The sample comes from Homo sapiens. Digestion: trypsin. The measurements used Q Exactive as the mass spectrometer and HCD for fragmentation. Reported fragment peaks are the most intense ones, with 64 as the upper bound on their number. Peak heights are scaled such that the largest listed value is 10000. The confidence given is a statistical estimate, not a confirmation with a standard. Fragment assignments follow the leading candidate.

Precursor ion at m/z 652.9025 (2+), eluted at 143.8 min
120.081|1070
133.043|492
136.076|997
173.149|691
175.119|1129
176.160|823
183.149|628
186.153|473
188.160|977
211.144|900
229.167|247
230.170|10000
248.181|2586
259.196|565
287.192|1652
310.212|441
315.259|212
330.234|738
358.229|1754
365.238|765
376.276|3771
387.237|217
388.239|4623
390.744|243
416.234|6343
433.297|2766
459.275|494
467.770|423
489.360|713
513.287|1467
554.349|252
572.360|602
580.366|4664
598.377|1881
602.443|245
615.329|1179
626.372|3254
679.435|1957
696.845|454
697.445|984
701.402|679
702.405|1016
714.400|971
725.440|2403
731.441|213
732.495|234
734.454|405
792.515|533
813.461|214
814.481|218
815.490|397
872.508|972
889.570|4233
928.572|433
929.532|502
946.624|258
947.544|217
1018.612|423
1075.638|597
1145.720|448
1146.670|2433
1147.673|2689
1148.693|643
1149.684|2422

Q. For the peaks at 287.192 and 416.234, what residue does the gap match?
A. The gap is 129.042, which matches glutamate (E), residue mass 129.043.

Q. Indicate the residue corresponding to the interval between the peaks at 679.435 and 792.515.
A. The residue matching the gap of 113.080 is leucine or isoleucine (L/I), residue mass 113.084.

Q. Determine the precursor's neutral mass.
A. 1303.790 Da [(m/z − 1.00728) × 2].

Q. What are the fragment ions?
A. 376.28 is y1, 433.30 is y2, 580.37 is y3, 679.44 is y4, 792.52 is y5, 889.57 is y6, 1018.61 is y7, 287.19 is b1, 416.23 is b2, 513.29 is b3, 626.37 is b4, 725.44 is b5, 872.51 is b6, 929.53 is b7, 259.20 is a1, 388.24 is a2, 598.38 is a4, 697.45 is a5, 183.15 is internal PL-CO, 211.14 is internal PL, 310.21 is internal PLV, 120.08 is imm. F, 230.17 is tag ion

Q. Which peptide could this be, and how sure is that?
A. (+229.16)-GEPLVFGK(+229.16)
Est. probability: 99%

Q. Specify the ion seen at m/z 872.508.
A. m/z 872.508, ion b6, the first 6 residues (GEPLVF), charge 1+.

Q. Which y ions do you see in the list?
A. y1, y2, y3, y4, y5, y6 and y7.